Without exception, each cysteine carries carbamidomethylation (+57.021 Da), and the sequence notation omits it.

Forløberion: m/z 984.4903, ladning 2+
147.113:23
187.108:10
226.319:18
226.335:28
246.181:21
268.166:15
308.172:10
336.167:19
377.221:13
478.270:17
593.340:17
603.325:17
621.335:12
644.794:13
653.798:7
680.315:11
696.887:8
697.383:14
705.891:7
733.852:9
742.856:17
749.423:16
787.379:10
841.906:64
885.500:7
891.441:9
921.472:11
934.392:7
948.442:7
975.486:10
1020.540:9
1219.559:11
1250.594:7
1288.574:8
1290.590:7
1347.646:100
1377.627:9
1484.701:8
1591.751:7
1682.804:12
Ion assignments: 147.113 is y1; 246.181 is y2; 377.221 is y3; 478.270 is y4; 749.423 is y7; 921.472 is y9; 1020.540 is y10; 1250.594 is y12; 1347.646 is y13; 1484.701 is y14; 742.856 is y14^2; 1682.804 is y16; 841.906 is y16^2; 891.441 is y17^2; 187.108 is b2; 621.335 is b6; 948.442 is b9; 1219.559 is b12; 1290.590 is b13; 1377.627 is b14; 1591.751 is b16; 733.852 is y14-H2O^2; 268.166 is b3-H2O; 603.325 is b6-H2O; 680.315 is b14-H2O^2; 787.379 is b16-H2O^2; 593.340 is a6; 975.486 is prec-H2O^2; 336.167 is internal PTH
Ranked matches:
- VSVPTHPDDVGDASLTMVK (very high, 99%)
PTMs: none
Elemental formula: C84H138N22O30S
Monoisotopic mass: 1966.9670 Da
Mass error: -0.5 ppm
Share of listed intensity explained: 80%
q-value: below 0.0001
Taxon: Rattus norvegicus
Precursor neutral mass: 1966.966 Da

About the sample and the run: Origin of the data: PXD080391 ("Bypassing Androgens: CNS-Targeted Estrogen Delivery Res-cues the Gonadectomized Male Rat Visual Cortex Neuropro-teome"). Sample from Rattus norvegicus. Experimental condition: strain: Brown Norway; material: visual cortex. Proteolysis: trypsin. Which instrument? Orbitrap Exploris 480.